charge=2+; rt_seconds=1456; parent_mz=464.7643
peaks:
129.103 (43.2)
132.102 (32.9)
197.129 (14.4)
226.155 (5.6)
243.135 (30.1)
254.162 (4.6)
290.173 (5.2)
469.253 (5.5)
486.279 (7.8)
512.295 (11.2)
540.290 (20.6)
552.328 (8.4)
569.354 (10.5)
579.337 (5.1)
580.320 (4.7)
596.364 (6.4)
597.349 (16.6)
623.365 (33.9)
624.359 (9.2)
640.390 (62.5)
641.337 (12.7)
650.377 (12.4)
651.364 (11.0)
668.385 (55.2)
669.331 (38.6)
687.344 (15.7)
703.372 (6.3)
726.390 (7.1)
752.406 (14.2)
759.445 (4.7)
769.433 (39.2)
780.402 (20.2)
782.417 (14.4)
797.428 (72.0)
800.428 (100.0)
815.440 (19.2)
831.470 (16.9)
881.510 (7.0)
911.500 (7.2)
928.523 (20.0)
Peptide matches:
1) KPRNTAEL, 0.99
Monoisotopic mass: 927.5138 Da
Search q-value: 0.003
Protein match: Protein phosphatase 1G (PPM1G, O15355)
Neutral mass: 927.514 Da
Fragment assignments: y7 = 800.428; b7 = 797.428; a6 = 640.390; b6 = 668.385; a7 = 769.433; int. PRNTAE = 669.331; y1 = 132.102; y2-H2O = 243.135; int. PRNTA = 540.290; b7-NH3 = 780.402; p = 928.523; b5 = 597.349; y7-H2O = 782.417; b6-H2O = 650.377; b6-NH3 = 651.364; a5 = 569.354; y6 = 703.372; b2 = 226.155; int. PRNT = 469.253; b5-H2O++ = 290.173; b5-H2O = 579.337; b5-NH3 = 580.320; int. PR = 254.162

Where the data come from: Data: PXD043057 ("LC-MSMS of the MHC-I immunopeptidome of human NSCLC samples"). The sample is from Homo sapiens. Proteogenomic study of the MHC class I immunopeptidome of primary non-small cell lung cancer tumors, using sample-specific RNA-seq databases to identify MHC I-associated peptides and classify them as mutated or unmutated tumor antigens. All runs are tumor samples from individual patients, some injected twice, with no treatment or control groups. Sample details: material: lung tumor tissue; clinical group: non-small cell lung carcinoma; extract: MHC class I immunoprecipitation (W6/32), eluted peptides. No digest: the peptides were measured without adding a protease. Source instrument: orbitrap.